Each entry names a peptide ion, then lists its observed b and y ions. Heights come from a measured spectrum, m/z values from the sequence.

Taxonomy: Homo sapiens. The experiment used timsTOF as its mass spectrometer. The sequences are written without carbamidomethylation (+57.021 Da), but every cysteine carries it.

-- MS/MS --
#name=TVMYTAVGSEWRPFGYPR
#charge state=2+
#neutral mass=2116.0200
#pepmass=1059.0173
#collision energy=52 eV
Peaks
  201.123 999 (b2)
  332.164 606 (b3)
  667.312 808 (b6)
  736.378 898 (y6)
  1039.476 415 (b10)

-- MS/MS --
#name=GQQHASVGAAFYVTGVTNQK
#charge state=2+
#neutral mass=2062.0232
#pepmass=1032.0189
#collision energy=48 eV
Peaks
  389.214 701 (y3)
  490.262 298 (y4)
  522.242 815 (b5)
  589.330 614 (y5)
  609.274 648 (b6)
  646.352 999 (y6)
  708.342 596 (b7)
  747.400 614 (y7)
  836.401 219 (b9)
  846.468 175 (y8)
  907.438 307 (b10)
  1156.600 552 (y10)
  1355.695 482 (y13)
  1541.796 526 (y15)
  1573.776 412 (b16)

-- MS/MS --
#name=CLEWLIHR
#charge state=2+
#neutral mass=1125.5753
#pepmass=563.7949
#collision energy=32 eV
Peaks
  274.122 144 (b2)
  312.178 210 (y2)
  403.165 424 (b3)
  425.262 435 (y3)
  538.346 999 (y4)
  589.244 277 (b4)
  702.328 210 (b5)
  724.425 903 (y5)
  853.468 417 (y6)
  966.552 184 (y7)

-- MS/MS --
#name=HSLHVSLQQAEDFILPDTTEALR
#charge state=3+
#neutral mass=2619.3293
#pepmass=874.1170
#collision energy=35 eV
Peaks
  451.733 735 (y8++)
  515.775 771 (b9++)
  574.310 464 (b5)
  589.330 450 (y5)
  615.815 549 (b11++)
  638.351 799 (y11++)
  673.328 742 (b12++)
  690.378 492 (y6)
  746.863 999 (b13++)
  803.405 571 (b14++)
  859.933 492 (y15++)
  859.947 657 (b15++)
  902.458 742 (y8)
  902.484 706 (b8)
  1015.542 93 (y9)
  1073.555 421 (y19++)
  1101.580 185 (b10)
  1128.626 78 (y10)
  1131.556 164 (b20++)
  1275.694 78 (y11)

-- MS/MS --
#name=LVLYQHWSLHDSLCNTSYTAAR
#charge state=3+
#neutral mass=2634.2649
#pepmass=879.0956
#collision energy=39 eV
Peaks
  418.241 280 (y4)
  489.307 423 (b4)
  514.272 302 (b8++)
  522.232 340 (y9++)
  639.343 379 (b10++)
  668.336 263 (y6)
  740.373 500 (b12++)
  754.425 324 (b6)
  848.391 340 (y15++)
  876.930 335 (b14++)
  883.427 307 (y8)
  941.431 439 (y16++)
  984.475 274 (b16++)
  1027.536 285 (b8)
  1043.458 269 (y9)
  1155.521 999 (y19++)
  1156.542 362 (y10)
  1212.063 285 (y20++)
  1358.600 121 (y12)

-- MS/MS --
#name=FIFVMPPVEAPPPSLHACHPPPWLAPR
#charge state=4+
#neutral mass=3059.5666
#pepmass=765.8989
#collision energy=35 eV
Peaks
  467.269 999 (y8++)
  638.337 516 (b5)
  719.862 330 (y12++)
  880.466 765 (b16++)
  916.972 604 (y16++)
  965.499 894 (y17++)
  996.000 532 (b18++)

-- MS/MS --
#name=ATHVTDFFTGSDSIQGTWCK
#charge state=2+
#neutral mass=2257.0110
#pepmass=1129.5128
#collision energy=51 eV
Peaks
  310.151 82 (b3)
  409.219 704 (b4)
  493.223 524 (y3)
  510.267 720 (b5)
  625.294 410 (b6)
  651.292 262 (y5)
  772.362 590 (b7)
  779.350 434 (y6)
  1020.479 442 (b9)
  1077.500 393 (b10)
  1094.494 999 (y9)
  1181.526 188 (y10)

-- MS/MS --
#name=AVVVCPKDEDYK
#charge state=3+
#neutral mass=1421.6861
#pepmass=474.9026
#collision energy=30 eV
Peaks
  310.176 254 (y2)
  399.187 364 (y6++)
  425.203 346 (y3)
  447.714 339 (y7++)
  527.729 551 (y8++)
  554.246 484 (y4)
  577.263 215 (y9++)
  626.798 325 (y10++)
  669.273 311 (y5)
  676.332 399 (y11++)
  797.368 554 (y6)
  894.420 999 (y7)
  1054.451 671 (y8)
  1153.519 102 (y9)

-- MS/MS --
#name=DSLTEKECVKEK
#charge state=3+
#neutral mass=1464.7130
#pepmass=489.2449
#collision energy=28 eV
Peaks
  276.155 662 (y2)
  404.250 502 (y3)
  417.198 462 (b4)
  460.747 879 (y7++)
  503.319 765 (y4)
  525.268 394 (y8++)
  575.792 999 (y9++)
  632.334 662 (y10++)
  663.349 462 (y5)
  675.850 639 (y11++)
  792.392 834 (y6)
  920.487 51 (y7)
  1150.577 154 (y9)

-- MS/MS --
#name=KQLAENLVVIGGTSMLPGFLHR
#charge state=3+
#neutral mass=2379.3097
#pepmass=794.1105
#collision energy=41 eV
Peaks
  312.178 114 (y2)
  370.245 759 (b3)
  448.764 417 (b8++)
  498.298 879 (b9++)
  629.352 285 (y5)
  662.385 316 (b13++)
  684.367 468 (b6)
  726.405 999 (y6)
  792.440 600 (y15++)
  797.452 683 (b7)
  839.489 209 (y7)
  896.520 209 (b8)
  970.525 253 (y18++)
  970.529 600 (y8)
  995.588 354 (b9)
  1158.609 354 (y10)
  1215.630 424 (y11)
  1272.652 272 (y12)

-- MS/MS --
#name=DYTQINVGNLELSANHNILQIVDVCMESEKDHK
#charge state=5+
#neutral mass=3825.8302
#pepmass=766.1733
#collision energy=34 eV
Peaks
  284.172 541 (y2)
  372.188 676 (y6++)
  508.204 360 (b4)
  527.294 413 (y4)
  582.245 804 (y9++)
  621.288 999 (b5)
  689.292 593 (y11++)
  735.331 390 (b6)
  738.827 759 (y12++)
  743.368 398 (y6)
  795.369 871 (y13++)
  834.399 75 (b7)
  859.398 458 (y14++)
  872.411 323 (y7)
  891.421 278 (b8)
  942.448 496 (b17++)
  998.990 248 (b18++)
  1003.451 300 (y8)
  1005.464 511 (b9)
  1118.548 270 (b10)
  1163.482 210 (y9)
  1262.550 293 (y10)

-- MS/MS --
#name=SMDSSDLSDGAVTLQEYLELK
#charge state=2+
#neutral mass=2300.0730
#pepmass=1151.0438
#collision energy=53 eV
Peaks
  260.197 765 (y2)
  623.198 693 (b6)
  665.387 342 (y5)
  736.282 540 (b7)
  794.429 999 (y6)
  823.314 549 (b8)
  922.488 369 (y7)
  995.362 351 (b10)
  1035.572 306 (y8)
  1066.399 630 (b11)
  1235.688 468 (y10)
  1306.725 324 (y11)
  1565.806 450 (y14)

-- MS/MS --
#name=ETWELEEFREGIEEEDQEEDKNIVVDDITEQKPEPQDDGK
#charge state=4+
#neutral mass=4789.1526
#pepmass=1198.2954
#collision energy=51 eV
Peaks
  319.161 495 (y3)
  507.249 999 (y9++)
  546.219 557 (b4)
  659.299 486 (y6)
  659.304 566 (b5)
  788.346 336 (b6)
  885.395 681 (y8)
  889.399 486 (b14++)
  956.960 610 (y17++)
  1013.490 707 (y9)
  1013.502 239 (y18++)
  1507.191 575 (y26++)